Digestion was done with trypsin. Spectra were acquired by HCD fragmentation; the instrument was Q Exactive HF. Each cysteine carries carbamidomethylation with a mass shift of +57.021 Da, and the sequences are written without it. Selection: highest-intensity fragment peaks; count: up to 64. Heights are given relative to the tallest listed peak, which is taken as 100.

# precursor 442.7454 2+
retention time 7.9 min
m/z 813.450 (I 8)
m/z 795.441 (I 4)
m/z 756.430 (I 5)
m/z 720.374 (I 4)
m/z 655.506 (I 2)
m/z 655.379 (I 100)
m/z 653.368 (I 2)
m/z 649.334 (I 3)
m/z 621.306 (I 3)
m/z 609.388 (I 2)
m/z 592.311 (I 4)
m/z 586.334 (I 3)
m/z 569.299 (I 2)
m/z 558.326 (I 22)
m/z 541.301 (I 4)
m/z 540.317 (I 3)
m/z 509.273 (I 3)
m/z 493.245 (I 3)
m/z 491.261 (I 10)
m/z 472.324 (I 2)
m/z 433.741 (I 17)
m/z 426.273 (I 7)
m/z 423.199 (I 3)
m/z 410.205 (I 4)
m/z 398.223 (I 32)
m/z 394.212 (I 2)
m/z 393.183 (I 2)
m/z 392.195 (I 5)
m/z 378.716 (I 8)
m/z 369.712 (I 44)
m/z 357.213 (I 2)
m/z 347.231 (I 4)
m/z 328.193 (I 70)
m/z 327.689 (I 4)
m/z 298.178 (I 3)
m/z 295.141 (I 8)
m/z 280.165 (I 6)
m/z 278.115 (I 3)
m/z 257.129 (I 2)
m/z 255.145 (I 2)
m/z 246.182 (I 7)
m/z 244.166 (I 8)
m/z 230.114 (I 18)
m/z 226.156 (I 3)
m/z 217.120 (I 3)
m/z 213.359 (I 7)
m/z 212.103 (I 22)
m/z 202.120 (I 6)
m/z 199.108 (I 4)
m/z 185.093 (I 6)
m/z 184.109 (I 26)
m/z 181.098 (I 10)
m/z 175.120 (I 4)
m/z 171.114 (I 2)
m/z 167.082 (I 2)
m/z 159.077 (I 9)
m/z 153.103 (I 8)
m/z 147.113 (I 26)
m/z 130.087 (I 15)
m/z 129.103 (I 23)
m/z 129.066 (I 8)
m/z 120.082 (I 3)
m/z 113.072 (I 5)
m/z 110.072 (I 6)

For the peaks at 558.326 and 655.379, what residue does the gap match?
Gap: 97.053 | Match: proline (P) | Residue mass: 97.053

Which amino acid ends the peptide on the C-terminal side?
Lysine (K)

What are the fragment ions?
{"147.113": "y(1) +K", "246.182": "y(2) +V", "347.231": "y(3) +T", "558.326": "y(5) +NP", "655.379": "y(6) +P", "328.193": "y(6)++", "756.430": "y(7) +T", "378.716": "y(7)++", "813.450": "y(8) +G", "129.066": "b(2) +AG", "230.114": "b(3) +T", "129.103": "y(1)-H2O", "130.087": "y(1)-NH3", "426.273": "y(4)-H2O", "540.317": "y(5)-H2O", "541.301": "y(5)-NH3", "369.712": "y(7)-H2O++", "795.441": "y(8)-H2O", "398.223": "y(8)-H2O++", "212.103": "b(3)-H2O", "423.199": "b(5)-H2O", "621.306": "b(7)-H2O", "720.374": "b(8)-H2O", "202.120": "a(3)", "433.741": "precursor-H2O++", "159.077": "internal GT", "171.114": "internal TP-CO", "181.098": "internal TP-H2O", "199.108": "internal TP", "280.165": "internal PTV-H2O", "298.178": "internal PTV", "410.205": "internal TPNP", "509.273": "internal PNPTV"}

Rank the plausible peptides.
AGTPNPTVK (confidence 0.99)

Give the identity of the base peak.
The identity of the m/z 655.379 peak is y(6): the last 6 residues (PNPTVK), charge 1+.

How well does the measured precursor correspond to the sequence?
The mass error is -0.1 ppm, as the calculated m/z is 442.7454.

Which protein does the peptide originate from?
Acta1 protein (dpp4, B5DDZ4), residues 251 to 259.

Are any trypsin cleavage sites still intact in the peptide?
The peptide contains none.